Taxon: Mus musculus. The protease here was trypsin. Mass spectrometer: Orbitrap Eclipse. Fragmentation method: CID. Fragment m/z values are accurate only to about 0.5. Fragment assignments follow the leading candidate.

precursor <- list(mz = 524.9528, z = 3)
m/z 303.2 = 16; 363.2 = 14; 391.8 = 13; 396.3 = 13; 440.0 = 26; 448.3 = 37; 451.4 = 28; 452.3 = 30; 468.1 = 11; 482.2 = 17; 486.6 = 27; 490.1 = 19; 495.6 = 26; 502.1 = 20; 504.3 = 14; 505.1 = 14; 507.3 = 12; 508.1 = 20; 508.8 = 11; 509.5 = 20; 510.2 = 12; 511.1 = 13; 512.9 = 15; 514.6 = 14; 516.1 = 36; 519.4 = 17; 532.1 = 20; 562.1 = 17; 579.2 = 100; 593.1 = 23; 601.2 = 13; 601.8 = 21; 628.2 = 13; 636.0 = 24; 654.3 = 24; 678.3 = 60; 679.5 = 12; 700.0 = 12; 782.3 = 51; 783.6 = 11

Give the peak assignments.
y2	303.2
y5	654.3
y6^2+	363.2
y7	782.3
y7^2+	391.8
y8^2+	448.3
y9^2+	512.9
b1	452.3
b3	678.3
b9^2+	636.0
b10^2+	700.0
b6-H2O^2+	451.4

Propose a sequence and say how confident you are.
  (+304.21)-FPELGADVHQR: 0.99

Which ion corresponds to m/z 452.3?
The ion b1 gives the peak at m/z 452.3; it corresponds to the first residue (F), charge 1+.

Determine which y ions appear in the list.
y2, y5, y6, y7, y8 and y9.